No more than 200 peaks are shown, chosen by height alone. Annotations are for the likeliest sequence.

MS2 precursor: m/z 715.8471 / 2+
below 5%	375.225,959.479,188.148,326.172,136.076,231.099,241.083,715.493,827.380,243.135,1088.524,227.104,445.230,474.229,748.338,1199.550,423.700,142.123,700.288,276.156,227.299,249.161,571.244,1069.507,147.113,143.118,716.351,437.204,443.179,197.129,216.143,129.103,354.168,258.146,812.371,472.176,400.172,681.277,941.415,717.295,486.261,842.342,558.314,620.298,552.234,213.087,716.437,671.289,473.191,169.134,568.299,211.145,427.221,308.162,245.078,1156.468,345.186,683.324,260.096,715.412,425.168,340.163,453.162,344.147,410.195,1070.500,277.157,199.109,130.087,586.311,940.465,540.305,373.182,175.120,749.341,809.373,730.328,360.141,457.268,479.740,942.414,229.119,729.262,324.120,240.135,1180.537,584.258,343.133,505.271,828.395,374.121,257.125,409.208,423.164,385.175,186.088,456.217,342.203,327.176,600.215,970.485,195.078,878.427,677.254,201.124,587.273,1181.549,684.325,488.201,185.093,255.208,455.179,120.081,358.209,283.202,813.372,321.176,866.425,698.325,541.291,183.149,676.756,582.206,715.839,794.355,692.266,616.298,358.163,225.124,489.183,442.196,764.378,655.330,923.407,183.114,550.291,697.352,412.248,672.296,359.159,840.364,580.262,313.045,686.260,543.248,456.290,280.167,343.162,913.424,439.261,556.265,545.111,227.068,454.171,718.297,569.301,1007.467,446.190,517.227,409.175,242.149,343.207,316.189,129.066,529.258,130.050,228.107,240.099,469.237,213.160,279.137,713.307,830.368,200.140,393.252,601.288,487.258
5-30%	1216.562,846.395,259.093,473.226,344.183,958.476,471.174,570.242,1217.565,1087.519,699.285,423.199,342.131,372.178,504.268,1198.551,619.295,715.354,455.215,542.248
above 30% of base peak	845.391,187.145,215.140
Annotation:
147.113: y1+ +K
276.156: y2+ +E
375.225: y3+ +V
504.268: y4+ +E
619.295: y5+ +D
748.338: y6+ +E
845.391: y7+ +P
423.199: y7++
958.476: y8+ +I
479.740: y8++
1087.519: y9+ +E
1216.562: y10+ +E
215.140: b2+ +TI
344.183: b3+ +E
473.226: b4+ +E
586.311: b5+ +I
129.103: y1-H2O+
130.087: y1-NH3+
258.146: y2-H2O+
486.261: y4-H2O+
601.288: y5-H2O+
730.328: y6-H2O+
827.380: y7-H2O+
940.465: y8-H2O+
1069.507: y9-H2O+
1198.551: y10-H2O+
197.129: b2-H2O+
326.172: b3-H2O+
455.215: b4-H2O+
568.299: b5-H2O+
187.145: a2+
316.189: a3+
445.230: a4+
558.314: a5+
183.149: int. IP-CO
199.109: int. PE-CO
201.124: int. EV-CO
211.145: int. IP
225.124: int. IE-H2O
227.068: int. ED-H2O
227.104: int. PE
229.119: int. EV
231.099: int. EE-CO
241.083: int. EE-H2O
243.135: int. IE
245.078: int. ED
259.093: int. EE
324.120: int. PED-H2O
342.131: int. PED
344.147: int. DEV
354.168: int. IEE-H2O
358.163: int. EVE
372.178: int. IEE
374.121: int. EDE
471.174: int. PEDE
473.191: int. EDEV
570.242: int. PEDEV
699.285: int. PEDEVE
188.148: a2+ 13C
216.143: b2+ 13C
228.107: int. PE 13C
260.096: int. EE 13C
277.157: y2+ 13C
327.176: b3-H2O+ 13C
343.133: int. PED 13C
345.186: b3+ 13C
373.182: int. IEE 13C
423.700: y7++ 13C
456.217: b4-H2O+ 13C
472.176: int. PEDE 13C
474.229: b4+ 13C
505.271: y4+ 13C
569.301: b5-H2O+ 13C
571.244: int. PEDEV 13C
620.298: y5+ 13C
700.288: int. PEDEVE 13C
749.341: y6+ 13C
846.395: y7+ 13C
959.479: y8+ 13C
1088.524: y9+ 13C
1199.550: y10-H2O+ 13C
1217.565: y10+ 13C
Possible identities: {"TIEEIPEDEVEK": "almost certain, 99%"}
Molecular formula: C61H99N13O26
Calculated monoisotopic mass: 1429.6824 Da
Explained intensity: 85%
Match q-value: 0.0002
Precursor neutral mass: 1429.680 Da
Cleavage: one end was not made by the enzyme

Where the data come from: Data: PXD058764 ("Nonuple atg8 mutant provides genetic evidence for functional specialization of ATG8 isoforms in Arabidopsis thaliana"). Taxonomy: Arabidopsis thaliana. Sample details: strain: Col-0; material: seedlings, 7-day-old; extract: streptavidin pull-down of biotinylated proteins, on-bead trypsin digest. Proteins were subjected to digestion with trypsin. Data were collected with HCD fragmentation on Orbitrap Exploris 480.